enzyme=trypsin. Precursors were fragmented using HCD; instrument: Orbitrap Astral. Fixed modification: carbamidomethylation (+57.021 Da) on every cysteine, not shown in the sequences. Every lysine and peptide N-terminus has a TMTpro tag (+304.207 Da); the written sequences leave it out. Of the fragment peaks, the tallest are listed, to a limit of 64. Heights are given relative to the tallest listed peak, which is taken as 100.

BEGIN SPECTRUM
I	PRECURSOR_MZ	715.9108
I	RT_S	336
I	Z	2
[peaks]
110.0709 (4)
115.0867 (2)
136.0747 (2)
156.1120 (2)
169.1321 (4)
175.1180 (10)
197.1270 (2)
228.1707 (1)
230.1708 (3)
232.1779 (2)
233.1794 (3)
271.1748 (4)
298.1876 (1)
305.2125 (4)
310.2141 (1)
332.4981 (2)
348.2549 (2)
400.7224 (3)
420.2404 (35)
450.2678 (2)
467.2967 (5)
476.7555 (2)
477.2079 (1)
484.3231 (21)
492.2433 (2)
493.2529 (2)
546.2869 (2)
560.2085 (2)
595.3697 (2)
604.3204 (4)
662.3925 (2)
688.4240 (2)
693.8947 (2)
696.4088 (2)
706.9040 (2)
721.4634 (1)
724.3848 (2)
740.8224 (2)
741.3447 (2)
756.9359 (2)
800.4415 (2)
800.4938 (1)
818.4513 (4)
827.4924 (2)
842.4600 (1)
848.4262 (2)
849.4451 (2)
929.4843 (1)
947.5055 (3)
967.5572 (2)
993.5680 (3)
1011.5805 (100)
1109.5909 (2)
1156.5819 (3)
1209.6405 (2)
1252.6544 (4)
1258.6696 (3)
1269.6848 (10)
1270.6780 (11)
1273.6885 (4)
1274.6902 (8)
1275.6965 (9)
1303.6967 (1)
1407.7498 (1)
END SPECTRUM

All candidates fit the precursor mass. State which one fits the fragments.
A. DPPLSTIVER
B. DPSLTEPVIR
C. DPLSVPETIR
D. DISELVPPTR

Answer: B
Ion types: b and y; matched: 3 for A, 8 for B, 3 for C and 3 for D.

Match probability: 98%
Interpreted peaks: 169.1321 -> internal-PV-28, 175.1180 -> y1, 197.1270 -> internal-PV, 271.1748 -> y2-17, 305.2125 -> tag ion, 420.2404 -> b1, 467.2967 -> y4-17, 484.3231 -> y4, 604.3204 -> b3, 696.4088 -> y6-18, 706.9040 -> parent-18^2+, 800.4415 -> b5-18, 818.4513 -> b5, 827.4924 -> y7, 929.4843 -> b6-18, 947.5055 -> b6, 993.5680 -> y9-18, 1011.5805 -> y9